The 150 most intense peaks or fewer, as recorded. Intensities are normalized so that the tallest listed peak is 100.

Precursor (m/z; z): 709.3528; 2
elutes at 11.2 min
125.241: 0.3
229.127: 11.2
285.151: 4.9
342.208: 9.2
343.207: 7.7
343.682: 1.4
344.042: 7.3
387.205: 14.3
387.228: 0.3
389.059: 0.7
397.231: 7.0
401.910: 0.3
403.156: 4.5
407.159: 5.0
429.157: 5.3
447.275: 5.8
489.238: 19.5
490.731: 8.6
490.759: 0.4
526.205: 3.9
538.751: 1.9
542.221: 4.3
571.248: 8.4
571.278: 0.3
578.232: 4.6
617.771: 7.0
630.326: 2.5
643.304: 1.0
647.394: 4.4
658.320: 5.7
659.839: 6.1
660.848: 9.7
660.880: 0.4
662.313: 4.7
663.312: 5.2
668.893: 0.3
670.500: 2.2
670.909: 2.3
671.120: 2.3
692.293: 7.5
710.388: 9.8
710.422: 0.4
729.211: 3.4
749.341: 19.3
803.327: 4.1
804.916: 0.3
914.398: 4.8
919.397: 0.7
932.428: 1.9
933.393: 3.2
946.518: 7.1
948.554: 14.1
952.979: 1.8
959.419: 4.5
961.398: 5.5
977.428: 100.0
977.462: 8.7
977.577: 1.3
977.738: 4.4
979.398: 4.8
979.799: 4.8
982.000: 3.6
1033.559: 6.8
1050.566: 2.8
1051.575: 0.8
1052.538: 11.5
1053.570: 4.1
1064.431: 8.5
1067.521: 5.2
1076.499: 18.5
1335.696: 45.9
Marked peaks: 387.205 [y3 +PDR]; 662.313 [y6 +STS]; 749.341 [y7 +S]; 977.428 [y9 +PM]; 1076.499 [y10 +V]; 538.751 [y10^2]; 342.208 [b3 +DLL]; 959.419 [y9-H2O]; 407.159 [internal MSST]
Peptide call: DLLVPMSSTSPDR (0.90)
Modifications: none; Elemental formula: C59H100N16O22S; Theoretical neutral mass: 1416.6919 Da; Mass error: -0.6 ppm; Cleavages seen: 5 of 12; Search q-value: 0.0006; Order taken from the database: D1-L3, P5-M6, S8-S10, P11-R13

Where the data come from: The protein sample was treated with trypsin for digestion.